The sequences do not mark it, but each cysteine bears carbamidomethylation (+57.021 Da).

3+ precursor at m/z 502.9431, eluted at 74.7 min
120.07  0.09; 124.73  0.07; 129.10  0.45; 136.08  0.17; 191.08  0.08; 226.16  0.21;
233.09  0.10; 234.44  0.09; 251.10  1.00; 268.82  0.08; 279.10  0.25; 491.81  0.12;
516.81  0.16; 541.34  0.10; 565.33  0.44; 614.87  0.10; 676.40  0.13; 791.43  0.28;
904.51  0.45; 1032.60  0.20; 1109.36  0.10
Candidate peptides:
  DYVPKIDLTRSVT (99%)
Chemical formula: C67H111N17O22
Precursor error: -1.0 ppm
Bond coverage: 7 of 12
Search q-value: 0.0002
From protein: Uncharacterized protein LOC113500764 (LOC113500764, A0A7E5WAI3)
Residues: 651-663
Peak labels:
120.07  0.09 <y1>; 124.73  0.07 <unassigned>; 129.10  0.45 <unassigned>; 136.08  0.17 <imm. Y>; 191.08  0.08 <unassigned>; 226.16  0.21 <int PK>;
233.09  0.10 <unassigned>; 234.44  0.09 <unassigned>; 251.10  1.00 <a2>; 268.82  0.08 <unassigned>; 279.10  0.25 <b2>; 491.81  0.12 <unassigned>;
516.81  0.16 <y9++>; 541.34  0.10 <unassigned>; 565.33  0.44 <y10++>; 614.87  0.10 <y11++>; 676.40  0.13 <y6>; 791.43  0.28 <y7>;
904.51  0.45 <y8>; 1032.60  0.20 <y9>; 1109.36  0.10 <unassigned>

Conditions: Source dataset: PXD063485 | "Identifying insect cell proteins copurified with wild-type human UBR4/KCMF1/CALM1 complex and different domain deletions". Sampled organism(s): Trichoplusia ni. The sample: strain: High Five cells; material: purified recombinant human UBR4/KCMF1/CALM1 complex with copurified insect proteins; extract: HisTrap affinity and size-exclusion purification. Digest: Asp-N. Acquisition details: instrument Orbitrap Exploris 480, fragmentation HCD.